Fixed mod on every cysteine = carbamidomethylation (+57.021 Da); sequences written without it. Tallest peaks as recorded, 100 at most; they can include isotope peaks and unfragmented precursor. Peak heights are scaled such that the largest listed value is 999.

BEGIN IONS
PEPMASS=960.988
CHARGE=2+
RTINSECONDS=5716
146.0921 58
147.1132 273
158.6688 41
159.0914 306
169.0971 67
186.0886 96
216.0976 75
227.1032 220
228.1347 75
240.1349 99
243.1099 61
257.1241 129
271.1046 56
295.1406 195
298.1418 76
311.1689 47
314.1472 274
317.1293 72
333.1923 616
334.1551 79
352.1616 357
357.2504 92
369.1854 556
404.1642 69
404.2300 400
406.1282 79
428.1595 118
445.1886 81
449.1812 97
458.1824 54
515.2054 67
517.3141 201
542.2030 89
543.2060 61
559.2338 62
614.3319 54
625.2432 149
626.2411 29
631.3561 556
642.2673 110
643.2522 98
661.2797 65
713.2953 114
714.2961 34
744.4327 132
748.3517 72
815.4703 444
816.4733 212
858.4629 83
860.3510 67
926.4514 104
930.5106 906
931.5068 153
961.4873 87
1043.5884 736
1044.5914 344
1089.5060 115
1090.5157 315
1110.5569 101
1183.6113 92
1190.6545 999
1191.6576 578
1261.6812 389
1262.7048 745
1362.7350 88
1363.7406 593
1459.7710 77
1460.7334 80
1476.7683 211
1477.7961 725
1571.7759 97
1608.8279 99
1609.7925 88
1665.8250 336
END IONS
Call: AGQGMNTAFLDALNLAWK
Confidence in the match: very high
PTMs: none | Formula: C86H133N23O25S | Explained intensity: 60% | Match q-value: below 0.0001 | Protein: Phenol 2-monooxygenase (SMACR_06784, A0A8S8ZNQ0) | Measured neutral mass: 1919.961 Da
Ions assigned: 147.1132 y1 +K; 333.1923 y2 +W; 404.2300 y3 +A; 517.3141 y4 +L; 631.3561 y5 +N; 744.4327 y6 +L; 815.4703 y7 +A; 930.5106 y8 +D; 1043.5884 y9 +L; 1190.6545 y10 +F; 1261.6812 y11 +A; 1362.7350 y12 +T; 1476.7683 y13 +N; 257.1241 b3 +AGQ; 314.1472 b4 +G; 445.1886 b5 +M; 559.2338 b6 +N; 614.3319 y5-NH3; 1459.7710 y13-NH3; 428.1595 b5-NH3; 542.2030 b6-NH3; 642.2673 b7-H2O; 643.2522 b7-NH3; 713.2953 b8-H2O; 1571.7759 b16-NH3; 186.0886 internal GQ; 216.0976 internal NT; 228.1347 internal LN; 243.1099 internal GQG; 317.1293 internal QGM; 159.0914 immonium W; 543.2060 b6-NH3+i; 714.2961 b8-H2O+i; 816.4733 y7+i; 931.5068 y8+i; 1044.5914 y9+i; 1191.6576 y10+i

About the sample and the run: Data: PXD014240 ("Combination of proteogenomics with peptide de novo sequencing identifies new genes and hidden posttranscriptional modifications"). The sample is from Sordaria macrospora. The sample: strain: R19027 (wild type); genotype: wild type; genome: PRJNA391581; material: mycelium; time: 7 days; medium: BMM liquid medium; method: trypsin digestion, pH 8. Digestion enzyme: trypsin.